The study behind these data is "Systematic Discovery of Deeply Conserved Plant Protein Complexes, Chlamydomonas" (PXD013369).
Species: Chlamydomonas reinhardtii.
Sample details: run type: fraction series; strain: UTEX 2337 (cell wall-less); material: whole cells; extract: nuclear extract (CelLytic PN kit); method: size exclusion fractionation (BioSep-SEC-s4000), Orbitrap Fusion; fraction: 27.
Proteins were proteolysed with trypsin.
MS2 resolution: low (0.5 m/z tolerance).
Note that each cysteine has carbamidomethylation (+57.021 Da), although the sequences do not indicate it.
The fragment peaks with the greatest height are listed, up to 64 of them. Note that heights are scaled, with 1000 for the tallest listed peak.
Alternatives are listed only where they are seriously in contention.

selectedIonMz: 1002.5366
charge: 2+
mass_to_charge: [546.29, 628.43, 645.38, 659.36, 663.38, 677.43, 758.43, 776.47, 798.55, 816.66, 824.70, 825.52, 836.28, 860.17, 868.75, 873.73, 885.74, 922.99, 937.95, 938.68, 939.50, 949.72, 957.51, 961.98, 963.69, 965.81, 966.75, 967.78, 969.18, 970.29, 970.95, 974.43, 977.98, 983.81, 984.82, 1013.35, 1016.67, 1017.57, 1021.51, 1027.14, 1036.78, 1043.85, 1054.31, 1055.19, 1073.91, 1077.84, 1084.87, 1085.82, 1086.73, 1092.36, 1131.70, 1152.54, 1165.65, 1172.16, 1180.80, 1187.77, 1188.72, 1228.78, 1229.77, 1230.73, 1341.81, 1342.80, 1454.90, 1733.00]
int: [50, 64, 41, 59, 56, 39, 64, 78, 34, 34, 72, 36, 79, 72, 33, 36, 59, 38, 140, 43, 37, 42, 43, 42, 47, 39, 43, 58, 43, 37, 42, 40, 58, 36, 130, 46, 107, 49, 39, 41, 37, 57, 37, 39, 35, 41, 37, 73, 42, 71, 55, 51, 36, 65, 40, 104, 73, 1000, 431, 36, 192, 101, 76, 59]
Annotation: 628.43 is y5, 1016.67 is y9, 1131.70 is y10, 1228.78 is y11, 1341.81 is y12, 1454.90 is y13, 663.38 is b6, 776.47 is b7, 1733.00 is b16, 645.38 is b6-H2O, 758.43 is b7-H2O, 1017.57 is y9 M+1, 1229.77 is y11 M+1, 1342.80 is y12 M+1
Assignment: YAVSELLPDSTTVVKEPR
Est. probability: 99%
Theoretical neutral mass: 2003.0575 Da | Error: +0.6 ppm | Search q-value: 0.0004 | Protein match: Proton pump-interactor 1 (CHLRE_03g194350v5, A0A2K3DYI3) | Observed mass: 2003.059 Da